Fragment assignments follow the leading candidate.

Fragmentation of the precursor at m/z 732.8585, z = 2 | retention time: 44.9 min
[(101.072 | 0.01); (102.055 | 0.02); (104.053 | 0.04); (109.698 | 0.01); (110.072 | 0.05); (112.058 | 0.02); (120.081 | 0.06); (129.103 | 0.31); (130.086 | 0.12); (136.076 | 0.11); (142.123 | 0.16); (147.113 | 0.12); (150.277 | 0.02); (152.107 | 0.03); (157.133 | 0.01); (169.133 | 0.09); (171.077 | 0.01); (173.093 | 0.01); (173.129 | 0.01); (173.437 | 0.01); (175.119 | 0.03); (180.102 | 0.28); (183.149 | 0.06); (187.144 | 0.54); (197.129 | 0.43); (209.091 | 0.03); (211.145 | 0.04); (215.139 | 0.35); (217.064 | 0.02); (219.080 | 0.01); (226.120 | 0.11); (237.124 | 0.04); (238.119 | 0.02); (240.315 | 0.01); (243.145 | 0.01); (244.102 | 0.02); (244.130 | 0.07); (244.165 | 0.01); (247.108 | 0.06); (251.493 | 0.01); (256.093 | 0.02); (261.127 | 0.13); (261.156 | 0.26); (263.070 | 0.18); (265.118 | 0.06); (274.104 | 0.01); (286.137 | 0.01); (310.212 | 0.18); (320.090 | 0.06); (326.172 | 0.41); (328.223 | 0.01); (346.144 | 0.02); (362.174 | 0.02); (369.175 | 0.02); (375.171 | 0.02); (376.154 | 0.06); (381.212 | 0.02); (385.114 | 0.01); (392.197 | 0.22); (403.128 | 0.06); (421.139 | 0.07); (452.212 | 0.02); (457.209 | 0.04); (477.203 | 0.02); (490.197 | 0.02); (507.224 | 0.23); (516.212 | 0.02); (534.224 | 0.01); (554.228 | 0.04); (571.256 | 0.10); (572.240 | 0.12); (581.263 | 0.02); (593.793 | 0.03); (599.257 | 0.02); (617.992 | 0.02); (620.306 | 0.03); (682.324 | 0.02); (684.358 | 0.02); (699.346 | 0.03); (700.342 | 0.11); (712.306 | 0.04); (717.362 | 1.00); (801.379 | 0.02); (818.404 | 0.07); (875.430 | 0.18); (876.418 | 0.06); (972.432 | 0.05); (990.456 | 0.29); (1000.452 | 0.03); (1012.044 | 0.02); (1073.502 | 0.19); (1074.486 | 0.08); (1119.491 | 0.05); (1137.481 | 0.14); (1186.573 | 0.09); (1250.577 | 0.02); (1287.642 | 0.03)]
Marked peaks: 147.113: y1, 261.156: y2, 392.197: y3, 507.224: y4, 620.306: y5, 717.362: y6, 818.404: y7, 875.430: y8, 990.456: y9, 1137.481: y10, 1250.577: y11, 215.139: b2, 328.223: b3, 129.103: y1-18, 130.086: y1-17, 243.145: y2-18, 244.130: y2-17, 375.171: y3-17, 490.197: y4-17, 699.346: y6-18, 700.342: y6-17, 801.379: y7-17, 1119.491: y10-18, 1186.573: y11-64, 197.129: b2-18, 310.212: b3-18, 684.358: b7-64, 187.144: a2, 183.149: int PL-28, 211.145: int PL, 256.093: int DGT-18, 261.127: int LM[+15.9949], 263.070: int M[+15.9949]D, 274.104: int DGT, 320.090: int M[+15.9949]DG, 326.172: int PLD, 362.174: int TLM[+15.9949], 376.154: int LM[+15.9949]D, 421.139: int M[+15.9949]DGT, 457.209: int PLDM, 477.203: int TLM[+15.9949]D, 571.256: int PLDMN, 104.053: imm. M
Best hit: ITLM[+15.9949]DGTPLDMNK
Conf.: near certain
Precursor mass error: +1.7 ppm
Intensity explained: 73%
Backbone bonds with an ion: 11 of 12
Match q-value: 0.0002
Protein: 5'-nucleotidase (TPE_0395, S6A2R0)
Protein positions: 500-512
Measured neutral mass: 1463.702 Da
Order not fixed by the main ion series: I1-T2

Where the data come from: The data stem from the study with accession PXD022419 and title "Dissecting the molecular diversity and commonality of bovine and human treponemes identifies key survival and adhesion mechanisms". The sample: organism: Treponema pedis; material: cell pellet. Digestion enzyme: trypsin. Mass spectrometer used: Q Exactive.